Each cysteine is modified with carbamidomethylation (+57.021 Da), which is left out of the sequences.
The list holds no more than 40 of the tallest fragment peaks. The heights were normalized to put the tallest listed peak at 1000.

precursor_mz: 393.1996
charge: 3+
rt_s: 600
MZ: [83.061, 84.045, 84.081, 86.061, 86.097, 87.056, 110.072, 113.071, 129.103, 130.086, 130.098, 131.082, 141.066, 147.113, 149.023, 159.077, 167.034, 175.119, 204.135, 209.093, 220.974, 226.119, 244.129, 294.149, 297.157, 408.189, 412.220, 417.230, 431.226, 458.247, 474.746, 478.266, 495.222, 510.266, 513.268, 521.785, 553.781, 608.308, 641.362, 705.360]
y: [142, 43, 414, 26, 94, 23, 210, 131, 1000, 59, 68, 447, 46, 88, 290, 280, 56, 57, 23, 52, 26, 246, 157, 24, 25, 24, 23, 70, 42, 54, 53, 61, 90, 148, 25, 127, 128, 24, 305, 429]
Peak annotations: {"84.081": "imm. K-17", "86.097": "imm. L/I", "87.056": "imm. N", "129.103": "y1-18", "130.086": "y1-17", "131.082": "a2", "141.066": "b2-18", "147.113": "y1", "159.077": "b2", "294.149": "y2", "408.189": "y3", "412.220": "int ADKP", "417.230": "y7^2", "431.226": "y4-64", "474.746": "y8^2", "478.266": "y9-64^2", "495.222": "y4", "510.266": "y9^2", "521.785": "y10-64^2", "553.781": "y10^2", "608.308": "y5", "641.362": "y6-64", "705.360": "y6"}
Possible sequences:
* ASADKPLSNM(+15.99)K (confidence 99%)
Elemental formula: C48H84N14O18S | Calculated mass: 1176.5809 Da | Intensity explained: 71% | Backbone bonds with an ion: 10 of 10 | From protein: Poly [ADP-ribose] polymerase 1 (PARP1, P09874) | Residues: 384-394 | Organism: Homo sapiens | Neutral mass: 1176.577 Da | Stretches of unproven order: none

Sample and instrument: Sample species: Homo sapiens. Sample conditions: treatment: SP1 motif DNA; method: label-free. The data were collected using HCD fragmentation.